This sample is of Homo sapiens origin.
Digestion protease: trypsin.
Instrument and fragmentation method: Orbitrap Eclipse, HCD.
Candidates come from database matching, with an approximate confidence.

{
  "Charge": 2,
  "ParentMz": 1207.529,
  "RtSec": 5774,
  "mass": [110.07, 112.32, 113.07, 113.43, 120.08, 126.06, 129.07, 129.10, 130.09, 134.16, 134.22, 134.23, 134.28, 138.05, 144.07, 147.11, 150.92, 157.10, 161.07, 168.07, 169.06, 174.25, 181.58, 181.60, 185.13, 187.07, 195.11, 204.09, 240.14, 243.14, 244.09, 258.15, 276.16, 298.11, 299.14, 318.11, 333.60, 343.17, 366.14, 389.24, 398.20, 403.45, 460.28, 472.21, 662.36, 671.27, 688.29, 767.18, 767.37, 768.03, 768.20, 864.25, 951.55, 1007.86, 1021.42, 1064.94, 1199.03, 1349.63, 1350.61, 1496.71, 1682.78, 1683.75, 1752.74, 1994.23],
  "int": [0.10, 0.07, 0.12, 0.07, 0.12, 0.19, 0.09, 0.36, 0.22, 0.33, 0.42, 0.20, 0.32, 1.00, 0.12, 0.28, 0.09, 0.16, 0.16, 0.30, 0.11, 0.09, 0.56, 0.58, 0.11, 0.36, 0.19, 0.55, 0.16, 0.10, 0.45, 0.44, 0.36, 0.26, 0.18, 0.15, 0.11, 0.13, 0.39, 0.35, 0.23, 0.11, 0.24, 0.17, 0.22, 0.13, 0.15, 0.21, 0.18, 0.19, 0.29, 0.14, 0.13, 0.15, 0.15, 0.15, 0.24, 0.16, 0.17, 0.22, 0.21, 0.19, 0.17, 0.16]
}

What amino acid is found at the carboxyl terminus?
K = lysine.

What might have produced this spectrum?
VGEGMEEGEFSEAREDMAALEK
Match probability: 99%

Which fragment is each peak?
120.08 [imm(F)], 129.10 [a2], 130.09 [y1-NH3], 147.11 [y1], 157.10 [b2], 244.09 [int. GEG], 258.15 [a3], 276.16 [y2], 318.11 [int. EGM], 343.17 [b4], 389.24 [y3], 460.28 [y4], 472.21 [int. ARED], 662.36 [y6], 1064.94 [y19++], 1199.03 [parent-NH3++], 1349.63 [y12], 1496.71 [y13], 1682.78 [y15]

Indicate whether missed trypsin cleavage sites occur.
1, C-terminal to R14.